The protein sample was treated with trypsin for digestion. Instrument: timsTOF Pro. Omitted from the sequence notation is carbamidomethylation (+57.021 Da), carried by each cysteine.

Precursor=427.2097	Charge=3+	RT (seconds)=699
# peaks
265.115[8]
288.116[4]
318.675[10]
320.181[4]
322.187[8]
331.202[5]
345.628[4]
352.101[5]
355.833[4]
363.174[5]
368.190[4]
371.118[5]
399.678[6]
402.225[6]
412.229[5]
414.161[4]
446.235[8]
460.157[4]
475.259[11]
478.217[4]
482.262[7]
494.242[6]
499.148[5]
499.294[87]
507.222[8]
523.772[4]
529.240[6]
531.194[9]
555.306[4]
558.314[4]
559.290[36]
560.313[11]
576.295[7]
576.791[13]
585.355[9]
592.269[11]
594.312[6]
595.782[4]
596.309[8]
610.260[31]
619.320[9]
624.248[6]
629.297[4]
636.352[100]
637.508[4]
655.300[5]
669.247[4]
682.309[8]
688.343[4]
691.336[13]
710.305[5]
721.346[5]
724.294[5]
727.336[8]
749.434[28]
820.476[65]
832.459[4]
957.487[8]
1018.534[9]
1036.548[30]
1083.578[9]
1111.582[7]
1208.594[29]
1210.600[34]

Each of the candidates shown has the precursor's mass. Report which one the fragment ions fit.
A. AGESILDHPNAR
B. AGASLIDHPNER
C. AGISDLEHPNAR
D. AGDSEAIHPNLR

Pick D, AGDSEAIHPNLR.

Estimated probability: 99%
Ion assignments:
int. SEA	288.116
y5++	318.675
int. AIH	322.187
y7-NH3++	402.225
b5	460.157
y8++	475.259
y4-NH3	482.262
y4	499.294
b6	531.194
y10++	576.295
y5-NH3	619.320
y5	636.352
y6	749.434
y7	820.476
y9-H2O	1018.534
y9	1036.548
y11	1208.594